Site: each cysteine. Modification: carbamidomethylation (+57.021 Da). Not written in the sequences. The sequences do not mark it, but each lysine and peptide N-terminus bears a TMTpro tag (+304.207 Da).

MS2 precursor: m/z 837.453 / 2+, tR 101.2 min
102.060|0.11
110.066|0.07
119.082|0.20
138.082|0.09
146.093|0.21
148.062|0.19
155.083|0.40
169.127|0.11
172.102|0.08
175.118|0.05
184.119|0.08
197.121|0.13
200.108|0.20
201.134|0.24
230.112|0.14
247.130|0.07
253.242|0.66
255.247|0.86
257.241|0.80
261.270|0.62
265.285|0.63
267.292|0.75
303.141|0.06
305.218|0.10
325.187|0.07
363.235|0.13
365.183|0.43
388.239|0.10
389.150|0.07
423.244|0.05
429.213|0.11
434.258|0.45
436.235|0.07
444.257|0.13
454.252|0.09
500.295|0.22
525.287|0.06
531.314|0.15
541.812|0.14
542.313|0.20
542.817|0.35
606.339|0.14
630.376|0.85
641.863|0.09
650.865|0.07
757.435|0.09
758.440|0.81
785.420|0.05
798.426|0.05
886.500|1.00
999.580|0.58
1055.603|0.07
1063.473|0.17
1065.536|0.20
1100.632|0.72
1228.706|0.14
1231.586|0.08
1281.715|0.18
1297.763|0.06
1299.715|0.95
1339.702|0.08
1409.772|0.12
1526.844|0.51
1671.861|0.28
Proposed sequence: EPVQQLTQAQVE
Estimated confidence: confident, 99%
Chemical formula: C66[13C]7H121N17[15N]2O25
Monoisotopic mass: 1672.8957 Da
Matched intensity: 41%
Backbone bonds with an ion: 11 of 11
Neutral mass: 1672.891 Da
Specificity: one end was not made by the enzyme
Order not shown by the fragments: none
Peaks accounted for:
148.062: y1
247.130: y2
305.218: intact tag
325.187: internal PVQ
429.213: internal TQAQ
434.258: b1
531.314: b2
630.376: b3
758.440: b4
886.500: b5
999.580: b6
1100.632: b7
1228.706: b8
1281.715: b9-H2O
1299.715: b9
1409.772: b10-H2O
1526.844: b11

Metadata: Taxonomy: Cricetulus griseus. Sample conditions: run type: fraction series; strain: CHO-K1 GS; material: cells; extract: tryptic peptides, high pH reversed-phase fraction; fraction: fraction 1. Protein cleavage by trypsin. The instrument used was timsTOF Pro.